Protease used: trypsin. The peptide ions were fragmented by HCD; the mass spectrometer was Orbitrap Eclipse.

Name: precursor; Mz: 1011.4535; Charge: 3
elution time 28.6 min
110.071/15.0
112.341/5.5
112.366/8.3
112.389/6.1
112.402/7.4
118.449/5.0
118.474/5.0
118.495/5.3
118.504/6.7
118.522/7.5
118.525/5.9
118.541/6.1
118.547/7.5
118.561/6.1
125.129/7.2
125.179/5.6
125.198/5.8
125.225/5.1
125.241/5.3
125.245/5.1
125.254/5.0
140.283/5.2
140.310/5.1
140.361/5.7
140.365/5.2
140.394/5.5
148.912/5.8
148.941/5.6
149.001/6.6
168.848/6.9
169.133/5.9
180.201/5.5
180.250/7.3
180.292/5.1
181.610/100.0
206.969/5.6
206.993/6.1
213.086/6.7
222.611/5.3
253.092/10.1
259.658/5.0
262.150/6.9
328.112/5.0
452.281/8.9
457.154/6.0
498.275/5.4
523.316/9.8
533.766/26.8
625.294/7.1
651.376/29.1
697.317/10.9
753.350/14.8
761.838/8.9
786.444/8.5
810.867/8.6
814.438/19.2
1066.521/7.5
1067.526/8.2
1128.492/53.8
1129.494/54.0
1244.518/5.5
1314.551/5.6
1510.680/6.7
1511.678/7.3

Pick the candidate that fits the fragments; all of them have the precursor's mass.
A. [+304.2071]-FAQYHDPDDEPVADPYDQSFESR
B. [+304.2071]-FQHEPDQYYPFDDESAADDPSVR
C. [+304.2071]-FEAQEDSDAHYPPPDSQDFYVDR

A, sequence [+304.2071]-FAQYHDPDDEPVADPYDQSFESR. Matched b and y ions: 14 for A, 1 for B and 1 for C.

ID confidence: high, 99%
Ion assignments:
1129.494,y9+ iso1
1128.492,y9+
651.376,b3+
533.766,b6++
814.438,b4+
110.071,immonium H
753.350,y6+
697.317,b9++
523.316,b2+
452.281,b1+
761.838,b10++
786.444,a4+
1067.526,b6+ iso1
1066.521,b6+
1511.678,y13+ iso1
625.294,y5+
262.150,y2+
1510.680,y13+
457.154,int(PDDE)
1314.551,y11+
328.112,int(DPD)